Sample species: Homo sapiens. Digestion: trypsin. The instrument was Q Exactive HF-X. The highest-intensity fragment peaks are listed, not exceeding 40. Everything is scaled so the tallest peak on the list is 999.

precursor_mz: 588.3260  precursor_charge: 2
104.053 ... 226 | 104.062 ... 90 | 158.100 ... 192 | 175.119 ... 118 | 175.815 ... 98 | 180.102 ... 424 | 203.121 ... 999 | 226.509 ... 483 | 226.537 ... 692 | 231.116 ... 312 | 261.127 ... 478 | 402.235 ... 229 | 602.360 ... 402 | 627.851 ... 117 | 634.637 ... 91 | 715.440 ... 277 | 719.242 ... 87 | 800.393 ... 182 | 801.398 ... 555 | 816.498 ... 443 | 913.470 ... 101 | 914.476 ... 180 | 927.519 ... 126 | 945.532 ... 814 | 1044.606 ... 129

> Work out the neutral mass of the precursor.
Mass (neutral) 1174.637 Da, computed as (m/z − 1.00728) × 2.

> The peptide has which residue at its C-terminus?
That is arginine (R).

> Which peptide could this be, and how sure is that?
MVETLSNLLR - 99%

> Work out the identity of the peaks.
immonium M at 104.05, y1 at 175.12, a2 at 203.12, b2 at 231.12, y5 at 602.36, y6 at 715.44, y7 at 816.50, y8-H2O at 927.52, y8 at 945.53, y9 at 1044.61

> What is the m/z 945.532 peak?
m/z 945.532 represents y8, namely the last 8 residues (ETLSNLLR), charge 1+.

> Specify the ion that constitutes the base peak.
The ion a2 gives the peak at m/z 203.121; it corresponds to the first 2 residues (MV), charge 1+, minus CO.